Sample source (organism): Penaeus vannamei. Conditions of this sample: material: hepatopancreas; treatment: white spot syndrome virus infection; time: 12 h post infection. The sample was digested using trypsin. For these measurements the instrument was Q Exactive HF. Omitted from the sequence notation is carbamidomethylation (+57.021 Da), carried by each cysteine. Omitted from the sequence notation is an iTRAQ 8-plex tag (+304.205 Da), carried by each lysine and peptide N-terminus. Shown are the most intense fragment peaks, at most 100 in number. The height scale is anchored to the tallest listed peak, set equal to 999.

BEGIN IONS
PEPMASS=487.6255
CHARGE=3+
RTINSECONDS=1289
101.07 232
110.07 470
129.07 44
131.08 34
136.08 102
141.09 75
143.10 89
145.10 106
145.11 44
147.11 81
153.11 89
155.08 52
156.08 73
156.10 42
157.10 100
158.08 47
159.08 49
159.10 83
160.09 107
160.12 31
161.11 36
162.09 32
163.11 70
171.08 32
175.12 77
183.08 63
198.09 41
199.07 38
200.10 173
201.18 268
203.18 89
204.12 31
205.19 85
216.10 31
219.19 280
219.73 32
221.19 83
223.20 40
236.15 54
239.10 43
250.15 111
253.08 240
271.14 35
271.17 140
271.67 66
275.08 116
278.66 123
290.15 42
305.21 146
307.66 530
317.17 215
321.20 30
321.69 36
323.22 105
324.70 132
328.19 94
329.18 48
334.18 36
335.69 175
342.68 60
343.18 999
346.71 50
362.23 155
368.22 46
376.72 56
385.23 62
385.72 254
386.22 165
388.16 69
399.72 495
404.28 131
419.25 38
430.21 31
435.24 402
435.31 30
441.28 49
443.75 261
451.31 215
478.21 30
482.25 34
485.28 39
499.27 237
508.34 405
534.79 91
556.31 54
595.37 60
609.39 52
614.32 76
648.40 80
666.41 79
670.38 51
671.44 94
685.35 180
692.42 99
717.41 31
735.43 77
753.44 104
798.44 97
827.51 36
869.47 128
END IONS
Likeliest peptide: VHEVPSGK (0.99)
PTMs: only the fixed ones
Intensity explained: 17%
Bond coverage: 7 of 7
Stretches of unproven order: none
Annotated peaks: imm(H) (110.07), b2++ (271.17), whole tag (305.21), b3++ (335.69), y4++ (346.71), b4++ (385.23), b1 (404.28), y1 (451.31), y2 (508.34), y3 (595.37), b3 (670.38), y4 (692.42)
Likely co-fragmented peptide: GHDAIAQAQSGTGK [z=4] - y3 (609.39), b3 (614.32), y4 (666.41), b4 (685.35), y5 (753.44), b5 (798.44), b6 (869.47)